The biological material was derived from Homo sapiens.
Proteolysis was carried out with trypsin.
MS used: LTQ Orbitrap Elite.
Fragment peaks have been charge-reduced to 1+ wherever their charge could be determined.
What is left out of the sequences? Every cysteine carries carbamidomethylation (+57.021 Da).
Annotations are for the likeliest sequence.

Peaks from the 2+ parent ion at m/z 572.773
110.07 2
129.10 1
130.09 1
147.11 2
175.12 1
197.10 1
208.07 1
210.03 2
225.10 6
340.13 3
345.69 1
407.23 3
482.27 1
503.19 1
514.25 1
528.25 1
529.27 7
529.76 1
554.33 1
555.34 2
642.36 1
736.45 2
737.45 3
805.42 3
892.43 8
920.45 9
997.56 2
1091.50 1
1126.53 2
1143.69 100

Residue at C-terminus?
R, that is, arginine.

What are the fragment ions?
ion	m/z
y1 +R	175.12
y4 +PQE	529.27
y5 +L	642.36
y6 +Y	805.42
y7 +D	920.45
b2 +SH	225.10
b3 +D	340.13
b4 +Y	503.19
a2	197.10
imm. H	110.07

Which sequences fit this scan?
SHDYLPQER
Est. probability: 99%

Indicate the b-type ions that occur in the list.
b2, b3 and b4.

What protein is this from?
Helicase MOV-10 (MOV10, Q9HCE1), residues 977 to 985.

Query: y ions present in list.
y1, y4, y5, y6 and y7.